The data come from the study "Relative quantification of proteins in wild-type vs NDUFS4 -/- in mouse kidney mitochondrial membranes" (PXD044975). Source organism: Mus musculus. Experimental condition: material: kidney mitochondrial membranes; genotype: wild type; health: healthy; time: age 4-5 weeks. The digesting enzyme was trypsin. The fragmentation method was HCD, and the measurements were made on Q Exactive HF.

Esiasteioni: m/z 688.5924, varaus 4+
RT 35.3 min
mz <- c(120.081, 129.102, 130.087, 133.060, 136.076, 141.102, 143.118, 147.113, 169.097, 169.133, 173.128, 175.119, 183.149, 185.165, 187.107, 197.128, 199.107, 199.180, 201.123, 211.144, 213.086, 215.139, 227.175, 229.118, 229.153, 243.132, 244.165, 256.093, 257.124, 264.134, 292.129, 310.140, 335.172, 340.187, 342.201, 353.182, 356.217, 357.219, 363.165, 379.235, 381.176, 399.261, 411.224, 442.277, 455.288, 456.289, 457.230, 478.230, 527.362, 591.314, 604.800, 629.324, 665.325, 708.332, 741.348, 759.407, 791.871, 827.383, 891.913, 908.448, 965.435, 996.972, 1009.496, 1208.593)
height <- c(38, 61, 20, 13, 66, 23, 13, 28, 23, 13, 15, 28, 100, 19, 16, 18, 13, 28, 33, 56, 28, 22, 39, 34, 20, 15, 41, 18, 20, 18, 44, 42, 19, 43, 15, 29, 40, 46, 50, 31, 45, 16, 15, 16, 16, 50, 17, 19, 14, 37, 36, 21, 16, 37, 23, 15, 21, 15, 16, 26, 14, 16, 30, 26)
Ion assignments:
y1+ 147.11
y2+ 244.17
y11+ 1208.59
y11++ 604.80
y14++ 741.35
y15++ 791.87
y16++ 827.38
y17++ 891.91
y19++ 996.97
b2+ 213.09
b3+ 310.14
b4+ 381.18
b5+ 478.23
b6+ 591.31
b8+ 759.41
y1-H2O+ 129.10
y1-NH3+ 130.09
b3-H2O+ 292.13
b4-H2O+ 363.17
a4+ 353.18
int(PLE) 340.19
int(PAPI) 379.24
int(APLE) 411.22
Leading candidate: (+26)-EGPAPIPAPLEATGSEPTEDAEGHKPK
Reliability: fairly confident, 90%
Calculated monoisotopic mass: 2750.3399 Da; Error: +0.2 ppm; Bond coverage: 13 of 26; Taxon: Mus musculus